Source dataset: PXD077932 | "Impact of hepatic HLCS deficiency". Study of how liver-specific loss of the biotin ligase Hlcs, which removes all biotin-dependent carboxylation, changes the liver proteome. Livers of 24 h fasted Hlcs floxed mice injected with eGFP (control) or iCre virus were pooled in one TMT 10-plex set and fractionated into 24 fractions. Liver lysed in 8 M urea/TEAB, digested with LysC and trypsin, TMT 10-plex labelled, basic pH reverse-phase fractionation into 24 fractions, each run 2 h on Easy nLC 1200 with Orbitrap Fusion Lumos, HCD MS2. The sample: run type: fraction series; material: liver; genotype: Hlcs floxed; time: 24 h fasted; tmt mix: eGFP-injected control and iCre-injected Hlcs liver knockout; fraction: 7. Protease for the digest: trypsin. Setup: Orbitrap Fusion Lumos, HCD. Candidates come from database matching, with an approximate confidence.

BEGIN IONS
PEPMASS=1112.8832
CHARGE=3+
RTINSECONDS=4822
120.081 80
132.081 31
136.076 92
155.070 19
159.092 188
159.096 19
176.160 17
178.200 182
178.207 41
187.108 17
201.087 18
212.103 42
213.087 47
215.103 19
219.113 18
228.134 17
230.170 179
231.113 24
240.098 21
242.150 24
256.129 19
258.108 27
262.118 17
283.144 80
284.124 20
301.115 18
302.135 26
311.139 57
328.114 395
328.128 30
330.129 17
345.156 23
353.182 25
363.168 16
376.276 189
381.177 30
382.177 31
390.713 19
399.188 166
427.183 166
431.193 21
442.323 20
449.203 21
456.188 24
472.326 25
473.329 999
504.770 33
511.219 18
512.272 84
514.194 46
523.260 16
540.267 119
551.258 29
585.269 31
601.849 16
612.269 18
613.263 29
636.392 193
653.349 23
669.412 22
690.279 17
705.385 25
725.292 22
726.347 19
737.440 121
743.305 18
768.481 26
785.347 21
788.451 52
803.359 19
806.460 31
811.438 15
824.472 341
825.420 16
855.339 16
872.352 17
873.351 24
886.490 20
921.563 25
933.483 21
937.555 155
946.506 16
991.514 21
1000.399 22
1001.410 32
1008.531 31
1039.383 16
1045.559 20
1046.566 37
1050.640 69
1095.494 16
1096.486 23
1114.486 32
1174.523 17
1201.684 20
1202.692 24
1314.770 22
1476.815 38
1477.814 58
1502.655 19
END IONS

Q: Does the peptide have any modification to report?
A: Yes - a TMT 6/10/11-plex tag on K26.

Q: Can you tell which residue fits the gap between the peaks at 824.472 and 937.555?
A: The separation is 113.083, consistent with leucine or isoleucine (L/I) at residue mass 113.084.

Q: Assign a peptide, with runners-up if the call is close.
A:
#1 YFAETMEQLQNFTAWPDDVLISTYPK(+229.16), 99%

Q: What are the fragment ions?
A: 473.33 y2; 328.11 int(PDD); 824.47 y5; 636.39 y3; 376.28 y1; 159.09 immonium W; 230.17 intact tag; 427.18 int(PDDV); 937.56 y6; 737.44 y4; 540.27 int(PDDVL); 136.08 immonium Y; 120.08 immonium F; 283.14 a2; 1050.64 y7; 1477.81 y11 iso1; 311.14 b2; 213.09 int(PD); 514.19 int(WPDD); 1476.82 y11; 382.18 b3; 806.46 y5-H2O; 258.11 int(EQ); 302.14 int(AET); 242.15 int(QL); 653.35 int(PDDVLI); 345.16 int(NFT-H2O); 725.29 b6-H2O; 1000.40 b8; 449.20 int(FAET); 240.10 int(EQ-H2O); 284.12 int(AET-H2O); 1502.66 b12; 215.10 int(DV); 612.27 b5; 743.31 b6; 511.22 b4; 201.09 int(AE); 219.11 int(FA); 262.12 int(NF); 187.11 int(DV-CO); 872.35 b7; 330.13 int(DDV); 363.17 int(NFT)

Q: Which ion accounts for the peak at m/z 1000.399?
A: The m/z 1000.399 peak is b8, meaning the first 8 residues (YFAETMEQ), charge 1+.

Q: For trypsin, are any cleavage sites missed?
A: Count: 0.

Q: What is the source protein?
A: Sulfotransferase 1A1 (Sult1a1, P52840), residues 19 to 44; number of other genes with the same peptide: 1.

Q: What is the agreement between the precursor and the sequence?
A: m/z (calc) = 1112.8827; error = +0.4 ppm.